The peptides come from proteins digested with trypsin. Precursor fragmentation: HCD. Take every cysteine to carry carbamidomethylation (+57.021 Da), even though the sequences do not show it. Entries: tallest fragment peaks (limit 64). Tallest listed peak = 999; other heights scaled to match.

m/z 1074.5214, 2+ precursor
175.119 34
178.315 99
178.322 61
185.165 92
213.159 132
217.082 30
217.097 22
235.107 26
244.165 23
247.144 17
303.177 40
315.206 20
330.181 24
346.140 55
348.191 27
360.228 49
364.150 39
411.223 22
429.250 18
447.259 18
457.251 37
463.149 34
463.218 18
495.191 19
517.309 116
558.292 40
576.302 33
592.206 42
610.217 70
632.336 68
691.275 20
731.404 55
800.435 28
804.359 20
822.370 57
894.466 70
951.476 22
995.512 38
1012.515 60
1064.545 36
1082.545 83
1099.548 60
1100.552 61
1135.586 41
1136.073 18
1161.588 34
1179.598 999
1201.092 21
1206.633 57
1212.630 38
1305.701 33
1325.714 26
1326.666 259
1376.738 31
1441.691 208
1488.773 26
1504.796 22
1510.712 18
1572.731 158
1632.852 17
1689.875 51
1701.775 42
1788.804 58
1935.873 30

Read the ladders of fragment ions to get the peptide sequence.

From precursor m/z 1074.5214 and charge 2+, the neutral mass comes to 2147.028 Da.

y ladder from the C-terminus, baseline water + proton = 19.018:
y1 175.119: +156.101 = R
y2 303.177: +128.058 = Q
y4 517.309: +214.132 = a gap that could be L/I + T
y5 632.336: +115.027 = D
y6 731.404: +99.068 = V
y7 894.466: +163.062 = Y
y8 995.512: +101.046 = T
y9 1082.545: +87.033 = S
y10 1179.598: +97.053 = P
y11 1326.666: +147.068 = F
y12 1441.691: +115.025 = D
y13 1572.731: +131.040 = M
y14 1701.775: +129.044 = E
y15 1788.804: +87.029 = S
y16 1935.873: +147.069 = F
From the final y ion to the whole peptide (MH+): 212.16 = a gap that could be L/I + V

Start at 1.007 (a proton) and follow the b series from the N-terminus:
b2 213.159: +212.152 = a gap that could be L/I + V
b3 360.228: +147.069 = F
b4 447.259: +87.031 = S
b5 576.302: +129.043 = E
b7 822.370: +246.068 = a gap that could be D + M

Sequence with mass gaps: (212.152 Da)FSEMDFPSTYVD(214.132 Da)QR.

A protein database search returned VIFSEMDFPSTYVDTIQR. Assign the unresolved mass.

- VI: calculated 212.152, observed 212.152
- TI: calculated 214.132, observed 214.132
Whole peptide: calculated 2147.025 Da, measured 2147.028.

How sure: firm
Assigned peaks: 175.119 = y1; 303.177 = y2; 517.309 = y4; 632.336 = y5; 731.404 = y6; 894.466 = y7; 995.512 = y8; 1082.545 = y9; 1179.598 = y10; 1326.666 = y11; 1441.691 = y12; 1572.731 = y13; 1701.775 = y14; 1788.804 = y15; 1935.873 = y16; 213.159 = b2; 360.228 = b3; 447.259 = b4; 576.302 = b5; 822.370 = b7; 1064.545 = y9-H2O; 1161.588 = y10-H2O; 429.250 = b4-H2O; 558.292 = b5-H2O; 804.359 = b7-H2O; 185.165 = a2; 217.082 = internal SE; 217.097 = internal FS-H2O; 235.107 = internal FS; 330.181 = internal IFS-H2O; 346.140 = internal FSE-H2O; 348.191 = internal IFS; 364.150 = internal FSE; 463.149 = internal SEMD; 495.191 = internal FSEM